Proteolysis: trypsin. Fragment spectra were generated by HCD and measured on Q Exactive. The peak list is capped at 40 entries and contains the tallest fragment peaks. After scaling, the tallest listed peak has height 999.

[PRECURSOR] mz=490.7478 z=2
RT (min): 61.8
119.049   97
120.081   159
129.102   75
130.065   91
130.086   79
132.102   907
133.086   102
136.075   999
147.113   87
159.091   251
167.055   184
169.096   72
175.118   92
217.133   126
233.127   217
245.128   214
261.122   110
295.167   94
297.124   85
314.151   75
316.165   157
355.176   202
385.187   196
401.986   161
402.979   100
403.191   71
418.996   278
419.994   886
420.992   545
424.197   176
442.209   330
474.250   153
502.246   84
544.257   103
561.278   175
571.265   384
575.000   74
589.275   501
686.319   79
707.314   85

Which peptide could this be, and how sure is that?
1. FPAWSPYL	very strong

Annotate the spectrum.
  120.081 immonium F
  132.102 y1
  136.075 immonium Y
  159.091 immonium W
  169.096 int PA
  217.133 a2
  233.127 int PY-CO
  245.128 b2
  261.122 int PY
  295.167 y2
  316.165 b3
  355.176 int PAW
  442.209 int PAWS
  474.250 a4
  502.246 b4
  561.278 a5
  571.265 b5-H2O
  589.275 b5

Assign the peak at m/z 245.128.
The peak at m/z 245.128 comes from b2, that is, the first 2 residues (FP), charge 1+.

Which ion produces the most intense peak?
At m/z 136.075 the ion is immonium Y, which denotes the immonium ion of tyrosine.